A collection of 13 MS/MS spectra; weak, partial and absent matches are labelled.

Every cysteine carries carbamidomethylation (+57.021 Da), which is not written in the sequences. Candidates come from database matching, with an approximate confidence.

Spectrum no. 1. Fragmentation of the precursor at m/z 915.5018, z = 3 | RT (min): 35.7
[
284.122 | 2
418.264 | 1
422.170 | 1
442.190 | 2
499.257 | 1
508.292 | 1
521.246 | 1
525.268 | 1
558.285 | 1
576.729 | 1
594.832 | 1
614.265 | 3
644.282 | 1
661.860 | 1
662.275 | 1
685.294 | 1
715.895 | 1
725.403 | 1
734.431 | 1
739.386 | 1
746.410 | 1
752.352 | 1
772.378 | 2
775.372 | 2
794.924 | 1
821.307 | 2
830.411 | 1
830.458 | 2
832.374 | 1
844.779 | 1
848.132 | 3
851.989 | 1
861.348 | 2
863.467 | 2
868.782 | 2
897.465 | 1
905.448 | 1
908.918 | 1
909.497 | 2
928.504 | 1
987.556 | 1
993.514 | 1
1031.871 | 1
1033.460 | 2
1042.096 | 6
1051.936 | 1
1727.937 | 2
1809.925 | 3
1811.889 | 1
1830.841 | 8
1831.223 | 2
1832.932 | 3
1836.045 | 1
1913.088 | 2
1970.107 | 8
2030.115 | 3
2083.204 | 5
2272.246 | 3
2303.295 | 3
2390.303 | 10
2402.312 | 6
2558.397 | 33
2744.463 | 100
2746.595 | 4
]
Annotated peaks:
2744.463  p
2558.397  y26
2390.303  y24
1970.107  y20
1042.096  y21 2+
2083.204  y21
2303.295  y23
1913.088  y19
830.458  y8-NH3
909.497  p-H2O 3+
775.372  b8
442.190  b5
284.122  b3
594.832  y12 2+
715.895  y14 2+
662.275  b7
832.374  b9
Likeliest peptide: GEPASGYLGLAQGLLEGAGRPPAPRPGR (good)
Bonds covered: 9 of 27; Protein match: F-box/WD repeat-containing protein 8 (Fbxw8, Q8BIA4)

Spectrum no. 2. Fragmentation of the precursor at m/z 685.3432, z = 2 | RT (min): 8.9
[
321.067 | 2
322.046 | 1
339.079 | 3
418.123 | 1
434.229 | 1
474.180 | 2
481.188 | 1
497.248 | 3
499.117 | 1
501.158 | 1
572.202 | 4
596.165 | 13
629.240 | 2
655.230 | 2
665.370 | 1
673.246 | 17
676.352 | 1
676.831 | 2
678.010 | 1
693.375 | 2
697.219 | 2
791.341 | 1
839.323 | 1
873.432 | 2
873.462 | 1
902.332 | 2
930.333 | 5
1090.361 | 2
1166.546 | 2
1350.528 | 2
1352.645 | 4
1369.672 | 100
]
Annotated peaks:
1369.672  p
497.248  b5
873.432  y8
1166.546  b11
693.375  b7
676.831  p-NH3 2+
434.229  y4
676.352  b7-NH3
665.370  a7
Likeliest peptide: RGGPEPVQDETGK (good)
Bonds covered: 4 of 12; Protein match: Signal-induced proliferation-associated protein 1 (Sipa1, P46062)

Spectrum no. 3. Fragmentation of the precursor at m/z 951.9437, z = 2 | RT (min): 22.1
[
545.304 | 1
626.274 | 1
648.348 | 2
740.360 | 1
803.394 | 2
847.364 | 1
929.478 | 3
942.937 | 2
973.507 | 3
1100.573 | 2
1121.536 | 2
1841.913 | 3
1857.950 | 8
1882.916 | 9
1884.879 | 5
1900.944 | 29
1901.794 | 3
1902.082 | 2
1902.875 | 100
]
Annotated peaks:
1902.875  p
942.937  p-H2O 2+
648.348  y5
1121.536  y9
Likeliest peptide: YSSTETLKDDDLWSSR (tentative)

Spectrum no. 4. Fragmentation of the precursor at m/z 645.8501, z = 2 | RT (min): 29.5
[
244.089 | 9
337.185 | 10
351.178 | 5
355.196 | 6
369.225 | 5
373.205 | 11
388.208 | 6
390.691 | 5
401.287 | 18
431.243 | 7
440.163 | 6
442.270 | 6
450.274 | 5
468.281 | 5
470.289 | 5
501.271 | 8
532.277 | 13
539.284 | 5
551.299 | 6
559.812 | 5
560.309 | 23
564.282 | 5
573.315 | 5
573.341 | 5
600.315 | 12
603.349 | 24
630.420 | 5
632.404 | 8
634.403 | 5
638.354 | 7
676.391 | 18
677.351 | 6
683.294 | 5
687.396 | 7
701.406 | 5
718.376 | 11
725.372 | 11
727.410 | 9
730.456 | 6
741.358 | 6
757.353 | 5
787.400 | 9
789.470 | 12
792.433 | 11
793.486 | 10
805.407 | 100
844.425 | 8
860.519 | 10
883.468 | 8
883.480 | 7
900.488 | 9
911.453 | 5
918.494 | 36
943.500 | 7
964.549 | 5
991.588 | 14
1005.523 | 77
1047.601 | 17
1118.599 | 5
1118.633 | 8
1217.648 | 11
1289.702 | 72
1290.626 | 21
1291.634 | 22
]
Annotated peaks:
805.407  y7
1005.523  y9
918.494  y8
603.349  y5
401.287  y3
373.205  b4
718.376  y6
787.400  y7-H2O
900.488  y8-H2O
355.196  b4-H2O
551.299  y10-NH3 2+
351.178  y6-NH3 2+
468.281  b5-H2O
1118.599  y10
559.812  y10 2+
Likeliest peptide: ATISLSDSDLLR (firm)
Bonds covered: 7 of 11; Protein match: ATP-dependent RNA helicase DHX30 (Dhx30, Q99PU8)

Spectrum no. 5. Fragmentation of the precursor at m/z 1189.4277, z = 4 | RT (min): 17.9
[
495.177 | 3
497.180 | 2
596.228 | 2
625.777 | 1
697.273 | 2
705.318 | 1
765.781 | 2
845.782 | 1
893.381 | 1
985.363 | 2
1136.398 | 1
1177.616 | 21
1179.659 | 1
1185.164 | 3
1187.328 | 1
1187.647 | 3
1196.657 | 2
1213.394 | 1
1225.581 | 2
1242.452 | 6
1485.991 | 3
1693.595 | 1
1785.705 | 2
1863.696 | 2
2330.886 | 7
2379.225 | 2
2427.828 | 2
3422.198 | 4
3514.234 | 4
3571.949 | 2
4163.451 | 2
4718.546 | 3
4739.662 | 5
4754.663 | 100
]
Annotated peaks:
4754.663  p
1242.452  y9
495.177  y3
1185.164  p-NH3 4+
1485.991  y23 2+
697.273  y5
985.363  y7
596.228  y4
765.781  y11 2+
705.318  b5
1213.394  y19 2+
845.782  y12 2+
Likeliest peptide: TTCWRPSCVTSCCQPCCQPSCCGSSCCQPCCQTTCCR (good)
Bonds covered: 10 of 36

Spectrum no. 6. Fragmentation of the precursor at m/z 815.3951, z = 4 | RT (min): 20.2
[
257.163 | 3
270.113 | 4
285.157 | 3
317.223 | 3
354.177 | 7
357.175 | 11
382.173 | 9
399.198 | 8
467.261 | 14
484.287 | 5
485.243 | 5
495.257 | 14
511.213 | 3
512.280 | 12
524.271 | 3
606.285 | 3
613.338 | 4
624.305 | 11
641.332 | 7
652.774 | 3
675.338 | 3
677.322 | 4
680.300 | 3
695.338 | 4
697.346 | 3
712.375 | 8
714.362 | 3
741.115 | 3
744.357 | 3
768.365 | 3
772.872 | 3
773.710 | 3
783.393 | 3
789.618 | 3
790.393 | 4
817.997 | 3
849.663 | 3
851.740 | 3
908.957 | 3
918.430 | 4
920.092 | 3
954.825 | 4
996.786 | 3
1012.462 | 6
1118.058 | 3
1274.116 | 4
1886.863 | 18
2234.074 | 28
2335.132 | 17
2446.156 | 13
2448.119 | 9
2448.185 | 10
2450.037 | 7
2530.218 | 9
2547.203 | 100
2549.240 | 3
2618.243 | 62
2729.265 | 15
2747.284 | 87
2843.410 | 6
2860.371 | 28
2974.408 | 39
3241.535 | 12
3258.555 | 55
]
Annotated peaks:
2547.203  y23
2747.284  y25
2618.243  y24
3258.555  p
2974.408  y27
2234.074  y20
2860.371  b28
1886.863  y17
2335.132  y21
2729.265  y25-H2O
495.257  b6-NH3
512.280  b6
624.305  b7-NH3
357.175  int NLE
382.173  b5-NH3
2530.218  y23-NH3
712.375  b8
399.198  b5
641.332  b7
1012.462  y18 2+
484.287  a6
695.338  b8-NH3
1274.116  y23 2+
2549.240  b25
285.157  b4
257.163  a4
606.285  y5-NH3
524.271  int PDTPL
Likeliest peptide: GGGLNLEAPDTPLHPTRPDSVSSSYSSHSHR (good)
Bonds covered: 11 of 30; Protein match: Protein transport protein Sec16A (Sec16a, E9QAT4)

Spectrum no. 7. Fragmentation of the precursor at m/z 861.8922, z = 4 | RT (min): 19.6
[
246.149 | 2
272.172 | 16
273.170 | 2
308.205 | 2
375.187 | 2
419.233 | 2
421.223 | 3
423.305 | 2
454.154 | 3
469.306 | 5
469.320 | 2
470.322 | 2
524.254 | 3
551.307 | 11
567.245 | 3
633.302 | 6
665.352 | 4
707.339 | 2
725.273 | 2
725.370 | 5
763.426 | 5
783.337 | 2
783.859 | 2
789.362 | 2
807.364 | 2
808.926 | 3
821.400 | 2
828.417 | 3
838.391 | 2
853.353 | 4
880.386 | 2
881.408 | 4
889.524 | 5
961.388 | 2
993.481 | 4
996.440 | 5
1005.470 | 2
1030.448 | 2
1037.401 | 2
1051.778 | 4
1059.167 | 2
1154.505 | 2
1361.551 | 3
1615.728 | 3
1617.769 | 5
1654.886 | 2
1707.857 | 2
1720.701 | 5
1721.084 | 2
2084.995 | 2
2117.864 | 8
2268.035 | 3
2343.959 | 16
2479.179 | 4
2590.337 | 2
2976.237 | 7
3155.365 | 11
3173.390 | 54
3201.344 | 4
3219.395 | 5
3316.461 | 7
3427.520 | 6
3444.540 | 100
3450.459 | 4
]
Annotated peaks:
3444.540  p
3173.390  b28
272.172  y2
2343.959  y20
3155.365  b28-H2O
551.307  b10 2+
2117.864  y18
2976.237  y26
3316.461  y29
633.302  int PVSHPD
996.440  y8
889.524  b8
881.408  y7
1361.551  y11
2268.035  b21-H2O
524.254  y4
421.223  int PVSH
1707.857  b16-H2O
1030.448  y27 3+
961.388  y16 2+
469.320  b4
Likeliest peptide: KVQIPVSHPDPEPVSDNEDDSYDEEVHDPR (good)
Bonds covered: 12 of 29; Protein match: Tight junction protein 1 (Tjp1, P39447)

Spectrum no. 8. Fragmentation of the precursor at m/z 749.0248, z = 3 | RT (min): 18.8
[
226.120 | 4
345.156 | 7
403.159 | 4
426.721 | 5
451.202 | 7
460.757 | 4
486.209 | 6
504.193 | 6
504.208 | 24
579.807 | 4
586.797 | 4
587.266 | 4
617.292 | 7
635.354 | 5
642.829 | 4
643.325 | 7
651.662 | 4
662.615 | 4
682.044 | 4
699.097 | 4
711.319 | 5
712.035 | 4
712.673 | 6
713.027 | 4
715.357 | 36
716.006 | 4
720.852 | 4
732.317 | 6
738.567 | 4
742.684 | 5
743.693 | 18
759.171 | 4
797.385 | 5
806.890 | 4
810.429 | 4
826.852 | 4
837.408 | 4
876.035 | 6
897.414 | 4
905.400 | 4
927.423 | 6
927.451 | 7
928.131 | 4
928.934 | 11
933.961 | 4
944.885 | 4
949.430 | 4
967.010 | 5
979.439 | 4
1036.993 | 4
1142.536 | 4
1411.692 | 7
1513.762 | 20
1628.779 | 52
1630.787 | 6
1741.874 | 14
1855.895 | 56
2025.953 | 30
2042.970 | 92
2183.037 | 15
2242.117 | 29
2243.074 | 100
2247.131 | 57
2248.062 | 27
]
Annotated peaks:
2042.970  y18
1628.779  y15
715.357  y7
2025.953  y18-NH3
504.208  b4
1513.762  y14
1741.874  y16
928.934  y17 2+
617.292  b5
927.451  y9
732.317  b6
642.829  y12 2+
403.159  int TWD
Likeliest peptide: TTWDIDTQTQKPDPPASSEK (good)
Bonds covered: 8 of 19; Protein match: Phostensin (Ppp1r18, Q8BQ30)

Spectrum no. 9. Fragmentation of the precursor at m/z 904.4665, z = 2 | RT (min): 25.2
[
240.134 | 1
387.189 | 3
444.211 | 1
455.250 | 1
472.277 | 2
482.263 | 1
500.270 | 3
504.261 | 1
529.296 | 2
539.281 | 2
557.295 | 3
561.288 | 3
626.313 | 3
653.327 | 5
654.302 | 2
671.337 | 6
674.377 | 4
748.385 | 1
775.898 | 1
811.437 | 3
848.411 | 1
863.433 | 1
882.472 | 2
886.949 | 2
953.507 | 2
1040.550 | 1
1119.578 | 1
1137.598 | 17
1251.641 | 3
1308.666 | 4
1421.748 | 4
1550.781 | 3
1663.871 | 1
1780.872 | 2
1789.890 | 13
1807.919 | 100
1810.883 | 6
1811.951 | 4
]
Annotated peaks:
1807.919  p
1137.598  y11
671.337  b7
653.327  b7-H2O
674.377  y6
1308.666  y13
1421.748  y14
1550.781  y15
626.313  y12 2+
811.437  y7
500.270  b5
557.295  b6
387.189  b4
1251.641  y12
561.288  y5
539.281  b6-H2O
472.277  a5
654.302  b7-NH3
529.296  a6
882.472  y8
953.507  y9
1663.871  y16
482.263  b5-H2O
775.898  y15 2+
1040.550  y10
1119.578  y11-H2O
240.134  b3-H2O
504.261  y4
Likeliest peptide: GSLELGNPSAAHLGDELK (firm)
Bonds covered: 13 of 17; Protein match: Supervillin (Svil, Q8K4L3)

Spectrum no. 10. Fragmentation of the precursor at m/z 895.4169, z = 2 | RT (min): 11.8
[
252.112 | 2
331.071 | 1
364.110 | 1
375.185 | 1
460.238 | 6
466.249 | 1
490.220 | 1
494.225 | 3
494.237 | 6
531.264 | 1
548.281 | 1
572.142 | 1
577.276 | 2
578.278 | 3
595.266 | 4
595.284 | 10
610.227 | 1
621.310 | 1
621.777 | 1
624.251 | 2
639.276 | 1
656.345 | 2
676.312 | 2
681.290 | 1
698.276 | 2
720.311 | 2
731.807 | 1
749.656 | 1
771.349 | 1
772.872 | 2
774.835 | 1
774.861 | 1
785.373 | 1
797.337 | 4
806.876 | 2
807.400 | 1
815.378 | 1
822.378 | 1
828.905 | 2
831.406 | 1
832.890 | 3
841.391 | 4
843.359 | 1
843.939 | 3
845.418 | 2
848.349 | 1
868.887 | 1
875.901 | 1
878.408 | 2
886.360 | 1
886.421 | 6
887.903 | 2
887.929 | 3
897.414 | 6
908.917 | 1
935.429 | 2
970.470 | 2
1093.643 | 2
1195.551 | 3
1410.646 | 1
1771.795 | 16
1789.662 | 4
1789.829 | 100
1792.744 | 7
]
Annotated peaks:
1789.829  p
595.284  b5
494.237  b4
886.421  p-H2O 2+
460.238  y4
1195.551  y11
878.408  y8
577.276  b5-H2O
935.429  y9
676.312  y6
822.378  b15 2+
1410.646  y13
Likeliest peptide: ELHNTPYGTTSEPSEK (firm)
Bonds covered: 8 of 15; Protein match: BTB/POZ domain-containing protein KCTD5 (Kctd5, Q8VC57)

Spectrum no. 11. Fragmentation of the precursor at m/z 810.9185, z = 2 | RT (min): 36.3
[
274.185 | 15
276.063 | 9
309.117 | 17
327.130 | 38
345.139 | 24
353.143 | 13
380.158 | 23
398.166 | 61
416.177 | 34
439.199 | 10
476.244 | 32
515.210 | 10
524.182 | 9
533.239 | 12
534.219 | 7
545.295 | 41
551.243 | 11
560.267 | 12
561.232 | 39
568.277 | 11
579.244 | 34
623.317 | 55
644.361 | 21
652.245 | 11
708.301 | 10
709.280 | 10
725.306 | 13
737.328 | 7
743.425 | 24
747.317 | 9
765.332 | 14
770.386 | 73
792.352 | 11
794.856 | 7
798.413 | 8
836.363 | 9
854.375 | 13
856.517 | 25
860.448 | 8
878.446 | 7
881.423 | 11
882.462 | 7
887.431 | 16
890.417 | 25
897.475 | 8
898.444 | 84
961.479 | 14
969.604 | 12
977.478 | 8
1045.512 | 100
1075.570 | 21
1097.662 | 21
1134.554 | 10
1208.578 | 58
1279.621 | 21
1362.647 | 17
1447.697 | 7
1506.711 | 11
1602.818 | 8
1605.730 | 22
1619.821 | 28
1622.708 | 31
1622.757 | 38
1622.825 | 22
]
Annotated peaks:
545.295  y5
856.517  y8
743.425  y7
1097.662  y11
644.361  y6
765.332  b7
969.604  y9
652.245  b6
524.182  b4
276.063  b2
747.317  b7-H2O
977.478  b9
737.328  a7
Likeliest peptide: CDFTGALIVVPDVSK (good)
Bonds covered: 7 of 14; Protein match: DNA replication licensing factor MCM6 (Mcm6, P97311)

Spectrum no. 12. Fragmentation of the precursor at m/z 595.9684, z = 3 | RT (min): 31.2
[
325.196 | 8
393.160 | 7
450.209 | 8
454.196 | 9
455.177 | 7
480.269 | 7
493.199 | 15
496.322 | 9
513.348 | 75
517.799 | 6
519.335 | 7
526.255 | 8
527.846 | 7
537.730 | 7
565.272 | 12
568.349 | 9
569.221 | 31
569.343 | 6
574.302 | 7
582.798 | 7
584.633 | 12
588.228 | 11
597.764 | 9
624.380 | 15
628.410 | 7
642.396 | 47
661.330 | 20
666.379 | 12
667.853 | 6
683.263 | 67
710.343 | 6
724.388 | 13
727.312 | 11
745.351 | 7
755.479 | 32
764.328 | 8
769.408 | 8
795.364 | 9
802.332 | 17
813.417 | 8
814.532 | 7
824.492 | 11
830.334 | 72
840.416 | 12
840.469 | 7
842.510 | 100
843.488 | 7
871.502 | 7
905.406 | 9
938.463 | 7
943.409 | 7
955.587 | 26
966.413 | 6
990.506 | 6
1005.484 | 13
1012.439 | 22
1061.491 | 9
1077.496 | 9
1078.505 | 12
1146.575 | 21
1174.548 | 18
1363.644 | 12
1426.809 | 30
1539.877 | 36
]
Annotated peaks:
842.510  y7
513.348  y4
642.396  y5
755.479  y6
955.587  y8
624.380  y5-H2O
666.379  y11 2+
824.492  y7-H2O
496.322  y4-NH3
455.177  b4
Likeliest peptide: (pyro)-QDLDDNFISLEPLRK (good)
Bonds covered: 6 of 14; Protein match: Antiviral innate immune response effector IFIT1 (Ifit1, Q64282)

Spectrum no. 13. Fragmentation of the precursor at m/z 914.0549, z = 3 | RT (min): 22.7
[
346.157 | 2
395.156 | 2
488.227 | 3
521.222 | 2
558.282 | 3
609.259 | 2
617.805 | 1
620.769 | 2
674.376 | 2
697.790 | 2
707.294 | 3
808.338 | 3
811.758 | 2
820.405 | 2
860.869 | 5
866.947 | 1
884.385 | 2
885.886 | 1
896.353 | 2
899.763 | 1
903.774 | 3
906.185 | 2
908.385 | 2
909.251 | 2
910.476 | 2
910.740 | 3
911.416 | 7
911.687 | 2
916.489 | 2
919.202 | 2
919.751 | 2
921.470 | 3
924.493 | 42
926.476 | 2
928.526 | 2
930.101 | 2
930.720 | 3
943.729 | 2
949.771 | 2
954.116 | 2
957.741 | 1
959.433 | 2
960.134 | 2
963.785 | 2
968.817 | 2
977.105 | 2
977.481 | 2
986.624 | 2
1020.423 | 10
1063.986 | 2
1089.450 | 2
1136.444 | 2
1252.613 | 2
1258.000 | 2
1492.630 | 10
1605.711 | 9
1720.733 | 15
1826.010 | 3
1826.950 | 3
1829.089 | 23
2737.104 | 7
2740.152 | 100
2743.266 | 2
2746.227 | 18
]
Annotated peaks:
2740.152  p
1720.733  b15
1020.423  y8
1492.630  b13
1605.711  b14
860.869  b15 2+
707.294  y5
808.338  y6
908.385  p-NH3 3+
521.222  y3
Likeliest peptide: M(ox)DLSHPVHADNCVLDPDTGECWR (good)
Bonds covered: 6 of 22; Protein match: Prolyl 3-hydroxylase 3 (P3h3, Q8CG70)

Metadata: Origin (species): Mus musculus. Proteins interacting with YBX1 were immunoprecipitated from total lysate of mouse bone marrow myeloma cells using a YBX1 antibody and identified by mass spectrometry. Conditions of this sample: material: bone marrow myeloma cells; treatment: immunoprecipitation with anti-YBX1 antibody; extract: YBX1 immunoprecipitate, in-gel trypsin digest. Digestion protease: trypsin. These are CID spectra acquired on Q Exactive HF.